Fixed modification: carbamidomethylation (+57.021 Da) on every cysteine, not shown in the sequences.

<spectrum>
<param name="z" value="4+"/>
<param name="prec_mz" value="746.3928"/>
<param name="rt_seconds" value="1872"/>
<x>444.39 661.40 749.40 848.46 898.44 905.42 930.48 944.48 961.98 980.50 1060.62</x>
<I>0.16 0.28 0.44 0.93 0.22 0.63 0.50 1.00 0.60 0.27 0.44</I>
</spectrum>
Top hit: IHAVQAEVLVLASGKDM(+15.99)M(+15.99)LPSQEEAKR
Confidence in the match: 60%
Could also be: anything else - 40%
Precursor neutral mass: 2981.542 Da
Assignments:
* 749.40 = b7
* 848.46 = b8
* 905.42 = y16++
* 944.48 = y8
* 961.98 = y17++
* 1060.62 = b10

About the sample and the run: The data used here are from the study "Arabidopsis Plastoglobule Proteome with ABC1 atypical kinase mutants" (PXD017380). The sample was taken from Arabidopsis thaliana. Conditions of this sample: strain: Col-0; time: 2.5 weeks growth; medium: soil, 16 hour photoperiod. Digestion of the proteins employed trypsin. The instrument was Q Exactive.